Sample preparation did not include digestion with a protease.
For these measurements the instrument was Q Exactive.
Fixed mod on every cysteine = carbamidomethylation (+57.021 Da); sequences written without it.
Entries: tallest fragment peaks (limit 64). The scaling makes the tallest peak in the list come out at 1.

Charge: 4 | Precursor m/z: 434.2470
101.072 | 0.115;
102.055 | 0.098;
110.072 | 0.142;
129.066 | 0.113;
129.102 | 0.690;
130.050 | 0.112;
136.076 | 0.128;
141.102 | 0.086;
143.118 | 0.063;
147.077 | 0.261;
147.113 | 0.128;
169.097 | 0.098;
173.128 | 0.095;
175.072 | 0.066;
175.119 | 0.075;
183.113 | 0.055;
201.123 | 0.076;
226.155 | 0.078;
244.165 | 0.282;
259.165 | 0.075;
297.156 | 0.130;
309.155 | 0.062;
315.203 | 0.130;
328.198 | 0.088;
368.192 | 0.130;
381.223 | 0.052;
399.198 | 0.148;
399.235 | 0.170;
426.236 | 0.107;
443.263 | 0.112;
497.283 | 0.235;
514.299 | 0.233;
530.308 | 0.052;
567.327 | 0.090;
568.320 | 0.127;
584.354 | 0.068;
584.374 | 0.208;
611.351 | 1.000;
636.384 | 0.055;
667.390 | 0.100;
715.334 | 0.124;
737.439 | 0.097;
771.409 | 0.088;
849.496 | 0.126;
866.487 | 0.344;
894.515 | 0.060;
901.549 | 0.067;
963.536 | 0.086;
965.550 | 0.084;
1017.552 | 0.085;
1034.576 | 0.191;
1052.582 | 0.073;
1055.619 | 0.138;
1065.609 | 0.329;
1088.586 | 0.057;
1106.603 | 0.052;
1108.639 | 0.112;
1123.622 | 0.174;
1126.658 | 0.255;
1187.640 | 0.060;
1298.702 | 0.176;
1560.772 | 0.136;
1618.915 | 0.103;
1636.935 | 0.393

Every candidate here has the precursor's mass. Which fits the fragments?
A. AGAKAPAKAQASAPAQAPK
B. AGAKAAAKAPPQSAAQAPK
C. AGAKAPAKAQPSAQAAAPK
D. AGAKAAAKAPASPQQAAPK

A, which is AGAKAPAKAQASAPAQAPK.

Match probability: 0.99
Marked peaks: 611.35 is y6, 129.10 is y1-H2O, 244.17 is y2, 514.30 is y5, 1034.58 is b12-H2O, 1123.62 is b13, 399.24 is b5, 297.16 is int(PAQ), 315.20 is y3, 368.19 is int(APAQ), 147.11 is y1, 101.07 is a2, 129.07 is b2, 443.26 is y4, 426.24 is y4-NH3, 567.33 is b7, 328.20 is b4, 965.55 is b11, 226.16 is y2-H2O, 1052.58 is b12, 894.52 is b10, 381.22 is b5-H2O, 1106.60 is b13-NH3